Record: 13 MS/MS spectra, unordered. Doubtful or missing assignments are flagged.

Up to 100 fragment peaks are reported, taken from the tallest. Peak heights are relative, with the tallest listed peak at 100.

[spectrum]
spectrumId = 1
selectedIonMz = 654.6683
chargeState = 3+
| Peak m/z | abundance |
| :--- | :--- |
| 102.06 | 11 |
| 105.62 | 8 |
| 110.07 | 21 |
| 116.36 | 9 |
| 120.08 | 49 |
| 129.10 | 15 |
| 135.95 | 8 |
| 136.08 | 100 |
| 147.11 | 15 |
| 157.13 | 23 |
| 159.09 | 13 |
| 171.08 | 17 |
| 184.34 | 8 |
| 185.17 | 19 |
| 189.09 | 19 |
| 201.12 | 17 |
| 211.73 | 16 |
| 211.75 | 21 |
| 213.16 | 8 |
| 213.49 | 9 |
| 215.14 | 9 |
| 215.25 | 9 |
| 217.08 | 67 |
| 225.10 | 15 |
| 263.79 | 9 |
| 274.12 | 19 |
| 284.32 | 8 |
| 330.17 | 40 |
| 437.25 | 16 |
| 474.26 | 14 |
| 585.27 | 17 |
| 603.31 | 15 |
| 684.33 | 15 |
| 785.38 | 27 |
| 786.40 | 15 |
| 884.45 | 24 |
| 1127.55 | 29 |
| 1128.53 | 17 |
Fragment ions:
- 147.11: y1
- 684.33: y6
- 785.38: y7
- 884.45: y8
- 1127.55: y10
- 217.08: b2
- 330.17: b3
- 129.10: y1-18
- 189.09: a2
- 185.17: int IV-28
- 201.12: int VT
- 213.16: int IV
- 437.25: int VTVH
- 110.07: immonium H
- 120.08: immonium F
- 159.09: immonium W
Top hit: TDIVFSGLGWVTVHDADK isolated at M+2
Est. probability: 90%
Alternative assignments: nothing close

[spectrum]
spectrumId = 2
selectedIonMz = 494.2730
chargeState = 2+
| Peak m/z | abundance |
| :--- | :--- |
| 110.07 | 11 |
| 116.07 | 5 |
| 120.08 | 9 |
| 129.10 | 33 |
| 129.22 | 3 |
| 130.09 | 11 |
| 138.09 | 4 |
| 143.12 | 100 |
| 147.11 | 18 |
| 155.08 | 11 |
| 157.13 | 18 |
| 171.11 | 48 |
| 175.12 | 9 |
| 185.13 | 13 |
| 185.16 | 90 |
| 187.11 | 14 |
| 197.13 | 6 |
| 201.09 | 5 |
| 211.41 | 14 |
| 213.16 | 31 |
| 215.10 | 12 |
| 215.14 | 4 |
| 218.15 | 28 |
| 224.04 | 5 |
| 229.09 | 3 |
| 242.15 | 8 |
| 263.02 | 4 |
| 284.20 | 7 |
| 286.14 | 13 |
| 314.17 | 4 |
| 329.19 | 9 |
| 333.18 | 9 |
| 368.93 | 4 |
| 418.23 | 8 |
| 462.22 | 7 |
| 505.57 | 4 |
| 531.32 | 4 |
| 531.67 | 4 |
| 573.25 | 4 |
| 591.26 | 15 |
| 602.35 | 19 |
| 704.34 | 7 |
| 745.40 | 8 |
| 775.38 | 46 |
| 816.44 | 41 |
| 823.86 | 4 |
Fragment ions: nothing assigned
Top hit: not identified

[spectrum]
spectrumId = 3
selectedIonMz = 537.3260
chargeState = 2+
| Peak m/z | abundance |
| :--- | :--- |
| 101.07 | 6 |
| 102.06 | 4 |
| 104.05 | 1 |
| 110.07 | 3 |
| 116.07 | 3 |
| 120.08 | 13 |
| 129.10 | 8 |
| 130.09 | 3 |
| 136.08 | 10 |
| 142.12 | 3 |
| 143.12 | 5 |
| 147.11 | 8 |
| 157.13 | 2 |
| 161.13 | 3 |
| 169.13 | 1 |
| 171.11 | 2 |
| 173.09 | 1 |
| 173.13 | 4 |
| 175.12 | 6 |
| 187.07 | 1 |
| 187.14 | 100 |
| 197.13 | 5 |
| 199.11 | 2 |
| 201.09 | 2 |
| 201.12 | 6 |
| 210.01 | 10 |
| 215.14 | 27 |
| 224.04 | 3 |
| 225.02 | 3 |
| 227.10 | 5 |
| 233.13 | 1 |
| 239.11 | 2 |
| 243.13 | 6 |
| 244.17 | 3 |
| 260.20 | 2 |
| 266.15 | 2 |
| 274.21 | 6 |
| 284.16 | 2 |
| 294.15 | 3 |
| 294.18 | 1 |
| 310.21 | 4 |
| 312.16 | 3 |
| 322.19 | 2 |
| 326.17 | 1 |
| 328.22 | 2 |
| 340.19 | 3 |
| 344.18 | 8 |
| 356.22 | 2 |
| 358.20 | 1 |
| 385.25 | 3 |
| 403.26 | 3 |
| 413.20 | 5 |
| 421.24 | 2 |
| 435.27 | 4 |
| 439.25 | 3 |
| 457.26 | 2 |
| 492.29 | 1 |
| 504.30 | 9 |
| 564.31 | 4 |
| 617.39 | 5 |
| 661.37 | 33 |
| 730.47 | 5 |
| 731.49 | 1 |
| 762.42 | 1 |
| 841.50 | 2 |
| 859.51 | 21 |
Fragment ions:
- 147.11: y1
- 260.20: y2
- 403.26: y3
- 504.30: y4
- 617.39: y5
- 730.47: y6
- 859.51: y7
- 215.14: b2
- 344.18: b3
- 457.26: b4
- 129.10: y1-18
- 130.09: y1-17
- 385.25: y3-18
- 841.50: y7-18
- 197.13: b2-18
- 326.17: b3-18
- 439.25: b4-18
- 187.14: a2
- 243.13: int LE
- 310.21: int LLT-18
- 328.22: int LLT
- 340.19: int LTE[Methyl]-18
- 356.22: int LEL
- 358.20: int LTE[Methyl]
- 102.06: immonium E
Top hit: TLELLTE[Methyl]LK
Est. probability: 85%
Alternative assignments: nothing close

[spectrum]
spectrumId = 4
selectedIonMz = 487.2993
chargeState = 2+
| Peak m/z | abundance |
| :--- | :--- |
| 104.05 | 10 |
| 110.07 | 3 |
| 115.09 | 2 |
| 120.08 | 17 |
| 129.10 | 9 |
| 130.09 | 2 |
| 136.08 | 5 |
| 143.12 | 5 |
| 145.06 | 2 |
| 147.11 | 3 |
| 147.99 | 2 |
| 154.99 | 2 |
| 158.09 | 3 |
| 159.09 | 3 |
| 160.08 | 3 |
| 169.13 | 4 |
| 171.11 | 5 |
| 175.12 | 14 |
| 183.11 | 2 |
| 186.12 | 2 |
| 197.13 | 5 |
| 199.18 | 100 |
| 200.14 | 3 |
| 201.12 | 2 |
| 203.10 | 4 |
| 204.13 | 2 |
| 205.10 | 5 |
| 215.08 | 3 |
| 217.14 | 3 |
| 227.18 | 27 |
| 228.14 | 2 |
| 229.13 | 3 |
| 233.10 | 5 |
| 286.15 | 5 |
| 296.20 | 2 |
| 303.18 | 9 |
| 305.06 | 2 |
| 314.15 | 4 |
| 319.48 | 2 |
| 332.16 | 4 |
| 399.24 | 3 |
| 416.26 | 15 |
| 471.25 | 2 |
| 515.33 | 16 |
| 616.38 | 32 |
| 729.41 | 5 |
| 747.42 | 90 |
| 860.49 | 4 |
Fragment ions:
- 175.12: y1
- 303.18: y3
- 416.26: y4
- 515.33: y5
- 616.38: y6
- 747.42: y7
- 227.18: b2
- 158.09: y1-17
- 229.13: y2-17
- 286.15: y3-17
- 729.41: y7-18
- 199.18: a2
- 143.12: int LG-28
- 171.11: int LG
- 183.11: int TV-18
- 201.12: int TV
- 205.10: int MT-28
- 215.08: int MT-18
- 233.10: int MT
- 314.15: int MTV-18
- 332.16: int MTV
- 104.05: immonium M
Top hit: LIMTVLGAR
Est. probability: 90%
Alternative assignments: nothing close

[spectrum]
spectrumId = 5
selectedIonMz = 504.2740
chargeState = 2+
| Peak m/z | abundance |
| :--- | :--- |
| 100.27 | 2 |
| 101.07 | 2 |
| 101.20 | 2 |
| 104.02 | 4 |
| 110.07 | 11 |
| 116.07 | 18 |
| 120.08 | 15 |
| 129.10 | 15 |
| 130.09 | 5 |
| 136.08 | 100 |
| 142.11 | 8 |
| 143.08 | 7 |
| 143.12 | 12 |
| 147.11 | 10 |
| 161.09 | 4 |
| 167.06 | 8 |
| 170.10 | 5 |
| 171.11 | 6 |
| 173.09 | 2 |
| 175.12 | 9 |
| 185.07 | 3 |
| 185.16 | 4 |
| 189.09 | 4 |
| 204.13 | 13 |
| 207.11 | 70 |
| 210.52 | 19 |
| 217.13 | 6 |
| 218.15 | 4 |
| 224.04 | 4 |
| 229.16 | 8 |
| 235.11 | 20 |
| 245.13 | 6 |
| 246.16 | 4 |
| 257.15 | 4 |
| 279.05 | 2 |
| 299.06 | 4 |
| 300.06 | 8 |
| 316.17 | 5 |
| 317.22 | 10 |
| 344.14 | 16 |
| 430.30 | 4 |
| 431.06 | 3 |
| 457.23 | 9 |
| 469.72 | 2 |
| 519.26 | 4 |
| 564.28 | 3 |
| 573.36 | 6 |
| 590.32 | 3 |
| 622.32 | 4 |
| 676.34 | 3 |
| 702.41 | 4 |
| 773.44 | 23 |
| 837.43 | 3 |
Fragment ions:
- 147.11: y1
- 204.13: y2
- 317.22: y3
- 430.30: y4
- 573.36: y5
- 702.41: y6
- 773.44: y7
- 235.11: b2
- 129.10: y1-18
- 130.09: y1-17
- 207.11: a2
- 143.12: int LG-28
- 171.11: int LG
- 229.16: int E[Methyl]L-28
- 257.15: int E[Methyl]L
- 344.14: int AEE[Methyl]
- 457.23: int AEE[Methyl]L
- 136.08: immonium Y
Top hit: AYAEE[Methyl]LLGK
Est. probability: 85%
Alternative assignments: nothing close

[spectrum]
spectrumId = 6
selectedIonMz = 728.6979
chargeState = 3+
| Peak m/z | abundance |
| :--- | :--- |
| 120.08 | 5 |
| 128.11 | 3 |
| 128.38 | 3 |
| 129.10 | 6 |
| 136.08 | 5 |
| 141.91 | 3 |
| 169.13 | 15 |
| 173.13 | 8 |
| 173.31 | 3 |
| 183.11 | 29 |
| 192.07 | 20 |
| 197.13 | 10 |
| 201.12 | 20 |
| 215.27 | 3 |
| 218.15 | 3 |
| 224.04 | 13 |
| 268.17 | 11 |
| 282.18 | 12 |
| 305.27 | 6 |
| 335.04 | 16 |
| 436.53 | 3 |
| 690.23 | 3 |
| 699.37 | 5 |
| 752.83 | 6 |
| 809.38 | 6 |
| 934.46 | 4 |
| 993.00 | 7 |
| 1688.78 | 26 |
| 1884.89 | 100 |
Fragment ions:
- 218.15: y2
- 752.83: y13^2
- 809.38: y14^2
- 1688.78: y15
- 1884.89: y17
- 201.12: b2
- 129.10: y1-18
- 183.11: b2-18
- 282.18: b3-18
- 173.13: a2
- 169.13: int VP-28
- 197.13: int VP
- 268.17: int PVA
- 120.08: immonium F
Top hit: VTVPVAIH[+15.9949]LDHGSSFESC[+71.0371]AK
Est. probability: 20%
Alternative assignments: VTVPVAIHLDH[+15.9949]GSSFESC[+71.0371]AK - 20%
The peaks do not settle the modification site.

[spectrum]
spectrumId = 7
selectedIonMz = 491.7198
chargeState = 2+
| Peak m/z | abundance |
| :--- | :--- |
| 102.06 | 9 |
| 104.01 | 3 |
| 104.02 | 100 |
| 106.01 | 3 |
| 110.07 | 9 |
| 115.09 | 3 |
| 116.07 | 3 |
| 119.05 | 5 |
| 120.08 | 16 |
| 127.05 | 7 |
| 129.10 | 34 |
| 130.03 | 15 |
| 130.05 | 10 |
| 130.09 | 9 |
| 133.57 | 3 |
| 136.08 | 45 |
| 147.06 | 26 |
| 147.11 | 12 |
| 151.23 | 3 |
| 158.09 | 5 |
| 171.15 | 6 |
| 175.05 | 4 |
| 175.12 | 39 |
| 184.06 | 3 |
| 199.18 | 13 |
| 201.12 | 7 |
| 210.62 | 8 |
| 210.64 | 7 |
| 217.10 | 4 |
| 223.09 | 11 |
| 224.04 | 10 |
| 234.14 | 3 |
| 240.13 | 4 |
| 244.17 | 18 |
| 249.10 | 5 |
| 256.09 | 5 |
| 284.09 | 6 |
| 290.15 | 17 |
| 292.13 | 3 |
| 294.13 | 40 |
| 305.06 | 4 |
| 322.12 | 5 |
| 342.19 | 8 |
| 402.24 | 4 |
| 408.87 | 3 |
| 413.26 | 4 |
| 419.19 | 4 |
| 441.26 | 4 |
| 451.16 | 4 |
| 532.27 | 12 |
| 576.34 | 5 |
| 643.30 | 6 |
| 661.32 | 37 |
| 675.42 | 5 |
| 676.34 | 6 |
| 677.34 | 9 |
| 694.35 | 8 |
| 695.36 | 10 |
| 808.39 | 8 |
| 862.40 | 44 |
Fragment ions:
- 175.12: y1
- 290.15: y2
- 419.19: y3
- 532.27: y4
- 661.32: y5
- 808.39: y6
- 322.12: b2
- 451.16: b3
- 158.09: y1-17
- 643.30: y5-18
- 147.06: a1
- 294.13: a2
- 102.06: immonium E
- 120.08: immonium F
Top hit: C[+71.0371]FEIEDR
Est. probability: 90%
Alternative assignments: nothing close

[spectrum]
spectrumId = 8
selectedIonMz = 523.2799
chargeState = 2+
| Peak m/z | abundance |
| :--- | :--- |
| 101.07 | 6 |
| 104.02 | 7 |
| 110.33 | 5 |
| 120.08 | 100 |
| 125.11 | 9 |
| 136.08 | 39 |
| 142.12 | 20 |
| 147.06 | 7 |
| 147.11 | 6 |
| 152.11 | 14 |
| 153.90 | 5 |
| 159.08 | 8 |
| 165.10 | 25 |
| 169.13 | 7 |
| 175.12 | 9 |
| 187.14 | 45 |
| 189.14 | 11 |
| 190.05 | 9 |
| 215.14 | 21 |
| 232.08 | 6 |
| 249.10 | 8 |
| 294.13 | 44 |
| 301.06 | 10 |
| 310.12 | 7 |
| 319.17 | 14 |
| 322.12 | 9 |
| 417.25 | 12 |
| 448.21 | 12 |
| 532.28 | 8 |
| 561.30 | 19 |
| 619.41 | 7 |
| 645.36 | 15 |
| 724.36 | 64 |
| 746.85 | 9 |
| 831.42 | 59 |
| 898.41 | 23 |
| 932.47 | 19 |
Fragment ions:
- 175.12: y1
- 417.25: y3
- 645.36: y5
- 831.42: y7
- 932.47: y8
- 215.14: b2
- 187.14: a2
Top hit: LTGELDVE[Methyl]R
Est. probability: 80%
Alternative assignments: LTGELDVER[Methyl] - 10%
The peaks do not settle the modification site.

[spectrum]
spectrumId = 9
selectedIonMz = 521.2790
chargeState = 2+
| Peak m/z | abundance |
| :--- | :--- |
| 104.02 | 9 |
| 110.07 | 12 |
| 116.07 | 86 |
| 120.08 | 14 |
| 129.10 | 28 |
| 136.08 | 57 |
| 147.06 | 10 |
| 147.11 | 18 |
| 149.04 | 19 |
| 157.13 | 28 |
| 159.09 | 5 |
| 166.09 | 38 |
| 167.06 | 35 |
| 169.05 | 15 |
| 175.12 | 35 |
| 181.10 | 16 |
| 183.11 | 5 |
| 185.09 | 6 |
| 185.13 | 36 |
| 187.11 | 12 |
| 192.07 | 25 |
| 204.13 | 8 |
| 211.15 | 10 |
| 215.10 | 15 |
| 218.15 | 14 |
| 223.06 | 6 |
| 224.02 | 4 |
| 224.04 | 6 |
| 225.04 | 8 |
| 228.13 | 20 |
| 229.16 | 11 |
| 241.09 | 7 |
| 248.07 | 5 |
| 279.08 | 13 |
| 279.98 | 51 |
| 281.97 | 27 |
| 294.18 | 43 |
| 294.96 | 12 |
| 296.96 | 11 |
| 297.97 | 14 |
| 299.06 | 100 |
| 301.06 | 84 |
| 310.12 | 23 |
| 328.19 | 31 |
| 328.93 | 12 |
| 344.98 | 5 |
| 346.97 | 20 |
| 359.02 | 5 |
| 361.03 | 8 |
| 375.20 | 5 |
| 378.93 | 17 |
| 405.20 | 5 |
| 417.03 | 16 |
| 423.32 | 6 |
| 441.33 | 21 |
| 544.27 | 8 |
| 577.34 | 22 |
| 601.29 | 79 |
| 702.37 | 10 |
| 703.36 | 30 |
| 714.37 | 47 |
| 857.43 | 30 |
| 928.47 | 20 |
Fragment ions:
- 175.12: y1
- 601.29: y5
- 714.37: y6
- 857.43: y7
- 928.47: y8
- 185.13: b2
- 328.19: b3
- 157.13: a2
- 110.07: immonium H
Top hit: IAE[Methyl]LGTMHR
Est. probability: 90%
Alternative assignments: nothing close

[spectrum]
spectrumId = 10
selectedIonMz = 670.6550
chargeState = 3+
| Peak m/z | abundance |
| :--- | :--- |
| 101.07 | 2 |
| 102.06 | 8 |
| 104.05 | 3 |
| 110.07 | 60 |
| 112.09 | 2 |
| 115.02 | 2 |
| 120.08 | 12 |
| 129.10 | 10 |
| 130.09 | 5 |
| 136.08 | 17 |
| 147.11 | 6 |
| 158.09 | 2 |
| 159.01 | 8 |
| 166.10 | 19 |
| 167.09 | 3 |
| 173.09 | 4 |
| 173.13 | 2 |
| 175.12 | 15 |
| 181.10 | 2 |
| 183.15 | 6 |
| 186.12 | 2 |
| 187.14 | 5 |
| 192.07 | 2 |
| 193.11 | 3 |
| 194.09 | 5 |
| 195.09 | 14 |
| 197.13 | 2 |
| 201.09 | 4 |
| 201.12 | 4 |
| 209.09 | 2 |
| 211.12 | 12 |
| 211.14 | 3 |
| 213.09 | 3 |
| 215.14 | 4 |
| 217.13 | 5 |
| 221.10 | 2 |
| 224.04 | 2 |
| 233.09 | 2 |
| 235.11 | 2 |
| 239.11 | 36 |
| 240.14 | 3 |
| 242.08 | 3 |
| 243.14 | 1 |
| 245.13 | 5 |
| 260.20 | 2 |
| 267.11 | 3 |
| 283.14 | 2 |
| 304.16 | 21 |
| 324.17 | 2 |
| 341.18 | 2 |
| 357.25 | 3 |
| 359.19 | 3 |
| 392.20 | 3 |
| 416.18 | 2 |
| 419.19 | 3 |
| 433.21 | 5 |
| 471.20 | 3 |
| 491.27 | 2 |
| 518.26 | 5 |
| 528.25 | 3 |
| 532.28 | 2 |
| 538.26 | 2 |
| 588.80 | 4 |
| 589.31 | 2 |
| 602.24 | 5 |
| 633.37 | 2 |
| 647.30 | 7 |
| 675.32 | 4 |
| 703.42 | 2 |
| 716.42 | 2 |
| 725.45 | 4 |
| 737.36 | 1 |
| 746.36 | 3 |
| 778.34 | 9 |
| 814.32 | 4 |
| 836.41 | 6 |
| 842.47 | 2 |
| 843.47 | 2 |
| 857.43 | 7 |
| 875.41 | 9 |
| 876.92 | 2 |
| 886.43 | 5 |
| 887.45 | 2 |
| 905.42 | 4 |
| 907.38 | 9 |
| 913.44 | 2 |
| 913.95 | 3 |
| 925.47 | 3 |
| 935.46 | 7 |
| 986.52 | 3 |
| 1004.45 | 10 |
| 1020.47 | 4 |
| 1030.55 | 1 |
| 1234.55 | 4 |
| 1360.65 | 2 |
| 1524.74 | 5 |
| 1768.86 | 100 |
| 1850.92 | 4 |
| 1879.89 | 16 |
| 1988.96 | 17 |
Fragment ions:
- 147.11: y1
- 260.20: y2
- 187.14: y3^2
- 716.42: y6
- 1030.55: y9
- 267.11: b2
- 471.20: b4
- 602.24: b5
- 814.32: b7
- 129.10: y1-18
- 130.09: y1-17
- 588.80: y10-17^2
- 239.11: a2
- 102.06: immonium E
- 104.05: immonium M
- 110.07: immonium H
- 120.08: immonium F
- 136.08: immonium Y
Top hit: HEGFMPDYNAEDLDIIK isolated at M+3
Est. probability: 75%
Alternative assignments: nothing close

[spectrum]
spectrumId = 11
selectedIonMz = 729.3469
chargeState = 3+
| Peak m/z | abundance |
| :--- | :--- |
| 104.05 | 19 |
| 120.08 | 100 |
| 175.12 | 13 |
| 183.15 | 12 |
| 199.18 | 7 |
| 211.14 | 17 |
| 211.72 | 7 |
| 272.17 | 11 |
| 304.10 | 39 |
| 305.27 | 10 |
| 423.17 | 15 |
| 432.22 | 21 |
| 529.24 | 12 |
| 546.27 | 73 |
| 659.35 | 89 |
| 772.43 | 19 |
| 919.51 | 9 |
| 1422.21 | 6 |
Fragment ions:
- 175.12: y1
- 432.22: y4
- 546.27: y5
- 659.35: y6
- 772.43: y7
- 919.51: y8
- 304.10: b3
- 529.24: y5-17
- 183.15: int PI-28
- 211.14: int PI
- 104.05: immonium M
- 120.08: immonium F
Top hit: MGDFPIMTDTGTFIINGAER
Est. probability: 90%
Alternative assignments: nothing close

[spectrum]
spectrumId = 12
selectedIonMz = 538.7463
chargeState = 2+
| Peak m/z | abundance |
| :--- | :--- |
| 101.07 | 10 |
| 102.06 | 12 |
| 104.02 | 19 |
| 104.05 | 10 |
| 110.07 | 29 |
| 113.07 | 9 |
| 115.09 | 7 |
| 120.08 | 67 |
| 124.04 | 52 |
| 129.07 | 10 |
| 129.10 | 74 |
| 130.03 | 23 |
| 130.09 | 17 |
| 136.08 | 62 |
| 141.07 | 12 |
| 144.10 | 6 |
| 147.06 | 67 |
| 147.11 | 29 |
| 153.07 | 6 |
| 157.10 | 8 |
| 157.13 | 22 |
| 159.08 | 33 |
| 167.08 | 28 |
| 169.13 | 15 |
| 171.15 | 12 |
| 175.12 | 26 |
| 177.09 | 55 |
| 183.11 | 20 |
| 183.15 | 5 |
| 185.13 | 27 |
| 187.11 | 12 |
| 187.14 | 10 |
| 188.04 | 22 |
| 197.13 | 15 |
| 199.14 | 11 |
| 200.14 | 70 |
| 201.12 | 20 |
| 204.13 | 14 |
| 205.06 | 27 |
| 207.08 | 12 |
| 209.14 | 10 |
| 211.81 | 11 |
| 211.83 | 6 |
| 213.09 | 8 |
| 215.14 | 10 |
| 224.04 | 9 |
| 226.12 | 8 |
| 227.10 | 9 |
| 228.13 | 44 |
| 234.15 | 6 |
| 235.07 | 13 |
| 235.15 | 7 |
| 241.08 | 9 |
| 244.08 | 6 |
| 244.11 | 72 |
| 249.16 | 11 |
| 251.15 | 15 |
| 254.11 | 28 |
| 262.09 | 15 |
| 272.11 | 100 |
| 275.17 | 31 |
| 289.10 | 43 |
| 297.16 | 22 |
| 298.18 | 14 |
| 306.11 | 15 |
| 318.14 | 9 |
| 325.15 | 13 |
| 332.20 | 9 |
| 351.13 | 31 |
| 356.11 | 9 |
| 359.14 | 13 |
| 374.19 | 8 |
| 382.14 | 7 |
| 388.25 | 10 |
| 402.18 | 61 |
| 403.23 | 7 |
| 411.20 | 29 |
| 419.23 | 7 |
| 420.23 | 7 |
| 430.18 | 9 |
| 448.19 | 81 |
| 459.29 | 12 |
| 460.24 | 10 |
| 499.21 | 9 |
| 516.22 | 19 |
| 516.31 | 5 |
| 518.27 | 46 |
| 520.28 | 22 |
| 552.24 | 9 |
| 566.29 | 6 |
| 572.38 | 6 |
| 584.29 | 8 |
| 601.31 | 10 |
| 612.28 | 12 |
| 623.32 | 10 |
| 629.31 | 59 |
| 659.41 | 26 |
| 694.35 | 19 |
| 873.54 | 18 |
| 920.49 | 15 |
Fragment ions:
- 177.09: y2
- 351.13: y3
- 448.19: y4
- 228.13: b2
- 402.18: b3
- 516.22: b4
- 629.31: b5
- 159.08: y2-18
- 430.18: y4-18
- 612.28: b5-17
- 200.14: a2
- 374.19: a3
- 601.31: a5
- 359.14: int PC[+71.0371]S
Top hit: NLC[+71.0371]NIPC[+71.0371]SA
Est. probability: 85%
Alternative assignments: nothing close

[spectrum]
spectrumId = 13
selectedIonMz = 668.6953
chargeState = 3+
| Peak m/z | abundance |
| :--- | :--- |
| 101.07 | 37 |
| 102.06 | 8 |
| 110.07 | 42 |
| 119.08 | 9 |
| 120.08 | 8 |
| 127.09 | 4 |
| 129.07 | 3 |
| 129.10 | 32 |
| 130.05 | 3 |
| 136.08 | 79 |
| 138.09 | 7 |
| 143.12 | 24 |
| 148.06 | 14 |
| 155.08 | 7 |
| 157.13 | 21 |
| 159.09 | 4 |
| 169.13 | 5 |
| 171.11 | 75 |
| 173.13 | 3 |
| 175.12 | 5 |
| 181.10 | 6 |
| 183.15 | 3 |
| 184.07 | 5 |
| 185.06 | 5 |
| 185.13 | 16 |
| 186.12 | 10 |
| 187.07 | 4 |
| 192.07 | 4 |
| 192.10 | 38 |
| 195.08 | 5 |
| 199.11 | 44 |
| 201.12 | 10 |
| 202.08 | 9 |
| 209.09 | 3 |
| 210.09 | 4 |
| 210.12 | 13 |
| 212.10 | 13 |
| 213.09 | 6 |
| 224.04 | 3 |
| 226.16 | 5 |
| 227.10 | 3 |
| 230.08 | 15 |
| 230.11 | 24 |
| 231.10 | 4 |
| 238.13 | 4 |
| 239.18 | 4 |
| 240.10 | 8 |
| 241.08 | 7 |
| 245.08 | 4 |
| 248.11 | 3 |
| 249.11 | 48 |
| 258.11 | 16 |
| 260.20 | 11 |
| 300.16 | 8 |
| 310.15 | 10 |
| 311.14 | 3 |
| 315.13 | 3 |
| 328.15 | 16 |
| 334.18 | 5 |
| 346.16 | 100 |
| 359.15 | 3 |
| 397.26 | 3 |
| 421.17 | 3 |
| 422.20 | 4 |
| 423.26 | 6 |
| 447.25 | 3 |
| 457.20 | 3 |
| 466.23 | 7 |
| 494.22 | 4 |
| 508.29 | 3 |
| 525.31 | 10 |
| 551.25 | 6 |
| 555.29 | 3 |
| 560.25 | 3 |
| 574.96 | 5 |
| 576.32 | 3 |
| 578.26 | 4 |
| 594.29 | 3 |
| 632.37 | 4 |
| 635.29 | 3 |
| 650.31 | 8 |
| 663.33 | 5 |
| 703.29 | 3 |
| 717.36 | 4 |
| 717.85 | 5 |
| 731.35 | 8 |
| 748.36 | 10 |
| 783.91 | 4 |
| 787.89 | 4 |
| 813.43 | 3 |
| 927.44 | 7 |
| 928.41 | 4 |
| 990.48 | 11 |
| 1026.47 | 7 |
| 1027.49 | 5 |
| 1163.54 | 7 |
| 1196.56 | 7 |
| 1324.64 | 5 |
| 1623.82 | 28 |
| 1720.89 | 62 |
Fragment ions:
- 260.20: y2
- 397.26: y3
- 576.32: y10^2
- 783.91: y14^2
- 1623.82: y15
- 1720.89: y16
- 171.11: b2
- 129.10: y1-18
- 508.29: y4-18
- 143.12: a2
- 212.10: int PGG
- 110.07: immonium H
Top hit: VALPGGC[+71.0371]AIGSRPIDQ[+0.9840]HLK
Est. probability: 20%
Alternative assignments: VALPGGC[+71.0371]AIGSR[+0.9840]PIDQHLK - 10%
The peaks do not settle the modification site.

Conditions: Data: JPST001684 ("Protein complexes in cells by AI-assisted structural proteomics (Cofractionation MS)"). The specimen is from Bacillus subtilis subsp. subtilis str. 168. Digestion was done with trypsin. The instrument was Q Exactive.